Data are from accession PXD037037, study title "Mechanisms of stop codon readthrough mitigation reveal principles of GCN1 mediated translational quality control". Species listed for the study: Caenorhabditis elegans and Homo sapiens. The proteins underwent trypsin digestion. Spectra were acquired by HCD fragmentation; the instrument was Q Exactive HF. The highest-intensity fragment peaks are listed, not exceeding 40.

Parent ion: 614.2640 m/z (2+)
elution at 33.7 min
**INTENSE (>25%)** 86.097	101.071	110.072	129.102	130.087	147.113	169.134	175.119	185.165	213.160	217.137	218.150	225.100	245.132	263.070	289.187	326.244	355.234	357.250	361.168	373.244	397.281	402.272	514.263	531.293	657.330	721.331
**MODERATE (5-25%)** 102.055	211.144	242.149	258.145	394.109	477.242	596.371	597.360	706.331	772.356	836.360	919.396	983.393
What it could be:
* LMM[+15.9949]DPM[+15.9949]SGASR	99%
Formula: C47H82N14O18S3
Calculated monoisotopic mass: 1226.5094 Da
Precursor mass error: +3.3 ppm
Matched intensity: 33%
Source protein: RRM domain-containing protein (hrpr-1, Q9NLD1)
Protein's organism: Caenorhabditis elegans
Precursor neutral mass: 1226.513 Da
Order not fixed by the main ion series: L1-M2, P5-M6, S7-S10
What each peak is: 175.12 -> y1+ | 477.24 -> y5+ | 721.33 -> y7+ | 361.17 -> y7++ | 836.36 -> y8+ | 983.39 -> y9+ | 245.13 -> b2+ | 657.33 -> y7-CH4SO+ | 772.36 -> y8-CH4SO+ | 919.40 -> y9-CH4SO+ | 217.14 -> a2+ | 394.11 -> internal MM[+15.9949]D | 86.10 -> imm(L/I)